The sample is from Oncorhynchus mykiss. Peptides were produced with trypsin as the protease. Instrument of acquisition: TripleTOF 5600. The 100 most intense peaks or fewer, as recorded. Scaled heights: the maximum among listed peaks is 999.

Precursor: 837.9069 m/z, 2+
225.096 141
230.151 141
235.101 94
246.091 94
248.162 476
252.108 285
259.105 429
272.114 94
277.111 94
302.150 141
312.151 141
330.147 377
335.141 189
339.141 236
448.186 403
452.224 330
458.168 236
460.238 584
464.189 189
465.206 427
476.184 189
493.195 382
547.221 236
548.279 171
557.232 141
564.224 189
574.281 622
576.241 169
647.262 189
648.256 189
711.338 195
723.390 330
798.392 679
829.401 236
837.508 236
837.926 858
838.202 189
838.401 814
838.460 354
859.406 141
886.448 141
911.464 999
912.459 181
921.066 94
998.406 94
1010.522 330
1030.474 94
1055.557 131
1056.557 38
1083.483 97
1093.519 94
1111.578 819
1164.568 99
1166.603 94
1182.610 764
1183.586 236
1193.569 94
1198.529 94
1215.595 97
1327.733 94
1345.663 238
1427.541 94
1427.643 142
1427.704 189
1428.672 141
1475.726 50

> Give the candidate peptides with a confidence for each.
ASGNYATVISHNPDTK - 99%

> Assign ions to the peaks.
y2 +TK = 248.162, y4 +PD = 460.238, y5 +N = 574.281, y6 +H = 711.338, y8 +IS = 911.464, y9 +V = 1010.522, y10 +T = 1111.578, y11 +A = 1182.610, y12 +Y = 1345.663, b4 = 330.147, b5 +Y = 493.195, b12 = 1215.595, b14 +PD = 1427.643, y2-H2O = 230.151, b5-NH3 = 476.184, b6-NH3 = 547.221, b7-NH3 = 648.256, b12-NH3 = 1198.529, a5 = 465.206, p-NH3++ = 829.401, internal SH = 225.096, internal HN = 252.108, internal SHN = 339.141, internal ISHN = 452.224, internal HNPD = 464.189, y8 isotope = 912.459

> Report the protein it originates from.
Large ribosomal subunit protein uL2 (GSONMT00030696001, A0A060XSM7), residues 129 to 144; it is shared, with other genes numbering 2.

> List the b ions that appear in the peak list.
b4, b5, b12 and b14.